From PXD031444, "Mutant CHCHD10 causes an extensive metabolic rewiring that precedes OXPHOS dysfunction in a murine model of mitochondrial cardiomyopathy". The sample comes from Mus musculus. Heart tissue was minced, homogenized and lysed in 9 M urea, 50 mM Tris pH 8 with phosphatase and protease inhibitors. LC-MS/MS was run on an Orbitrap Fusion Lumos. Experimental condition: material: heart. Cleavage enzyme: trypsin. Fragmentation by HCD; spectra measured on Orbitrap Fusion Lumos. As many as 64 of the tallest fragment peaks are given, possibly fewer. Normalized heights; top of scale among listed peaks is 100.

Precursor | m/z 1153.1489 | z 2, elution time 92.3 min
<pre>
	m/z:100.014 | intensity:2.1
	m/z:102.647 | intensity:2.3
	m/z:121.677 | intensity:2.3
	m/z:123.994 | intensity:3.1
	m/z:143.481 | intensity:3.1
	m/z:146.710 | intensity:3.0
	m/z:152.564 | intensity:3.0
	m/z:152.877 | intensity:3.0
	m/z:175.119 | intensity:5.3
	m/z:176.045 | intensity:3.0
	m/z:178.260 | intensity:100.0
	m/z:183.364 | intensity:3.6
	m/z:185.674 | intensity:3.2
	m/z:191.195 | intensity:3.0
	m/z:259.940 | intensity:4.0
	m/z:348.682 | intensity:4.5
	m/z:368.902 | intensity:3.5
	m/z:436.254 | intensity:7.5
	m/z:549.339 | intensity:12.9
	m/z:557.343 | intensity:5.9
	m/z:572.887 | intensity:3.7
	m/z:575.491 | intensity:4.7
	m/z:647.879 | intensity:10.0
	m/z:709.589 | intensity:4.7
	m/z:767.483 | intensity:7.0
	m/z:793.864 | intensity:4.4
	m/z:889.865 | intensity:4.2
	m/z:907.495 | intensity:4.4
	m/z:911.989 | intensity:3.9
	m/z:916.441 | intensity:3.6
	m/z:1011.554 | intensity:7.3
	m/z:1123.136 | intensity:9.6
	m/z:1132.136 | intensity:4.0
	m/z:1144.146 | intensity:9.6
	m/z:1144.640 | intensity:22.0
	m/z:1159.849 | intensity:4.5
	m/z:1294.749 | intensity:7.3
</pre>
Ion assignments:
mz,ion
175.119,y1 +R
557.343,y5
767.483,y7 +PL
1294.749,y11
647.879,y11++
436.254,b1 +[TMTpro]-M
549.339,b2 +L
1011.554,b6
1144.146,precursor-H2O++
1144.640,precursor-NH3++
Putative peptide: [TMTpro]-MLVTFDEELRPLPVSVR
Confidence in the match: 90%
Modified residues: a TMTpro tag on the N-terminus; Monoisotopic mass: 2304.2836 Da; Mass error: -0.2 ppm; Share of listed intensity explained: 32%; Backbone bonds with an ion: 6 of 16; Protein match: 26S proteasome non-ATPase regulatory subunit 2 (Psmd2, Q8VDM4); Neutral mass: 2304.283 Da